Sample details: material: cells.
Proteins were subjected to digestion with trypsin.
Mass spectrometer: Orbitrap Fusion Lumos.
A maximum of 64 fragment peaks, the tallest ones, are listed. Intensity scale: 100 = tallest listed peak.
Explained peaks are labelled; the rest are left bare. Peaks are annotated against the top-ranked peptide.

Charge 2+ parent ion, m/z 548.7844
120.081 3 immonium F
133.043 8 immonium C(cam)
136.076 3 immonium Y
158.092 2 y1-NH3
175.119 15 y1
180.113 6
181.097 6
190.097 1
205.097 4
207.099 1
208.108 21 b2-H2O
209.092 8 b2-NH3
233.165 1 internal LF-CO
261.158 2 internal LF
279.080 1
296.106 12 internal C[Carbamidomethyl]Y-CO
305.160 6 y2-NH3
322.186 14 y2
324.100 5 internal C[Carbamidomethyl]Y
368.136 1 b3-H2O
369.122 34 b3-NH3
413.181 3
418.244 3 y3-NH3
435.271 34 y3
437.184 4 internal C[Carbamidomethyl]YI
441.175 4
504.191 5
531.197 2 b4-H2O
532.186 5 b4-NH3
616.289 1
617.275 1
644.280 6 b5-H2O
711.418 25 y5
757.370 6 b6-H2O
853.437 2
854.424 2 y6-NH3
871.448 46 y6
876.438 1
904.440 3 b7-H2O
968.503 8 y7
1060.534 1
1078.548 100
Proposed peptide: QPC[Carbamidomethyl]YILFR
Reliability: 99%
Could also be: -
Mods: carbamidomethylation on C3
Formula: C51H77N13O12S
Theoretical neutral mass: 1095.5535 Da
Intensity explained: 67%
Bond coverage: 6 of 7
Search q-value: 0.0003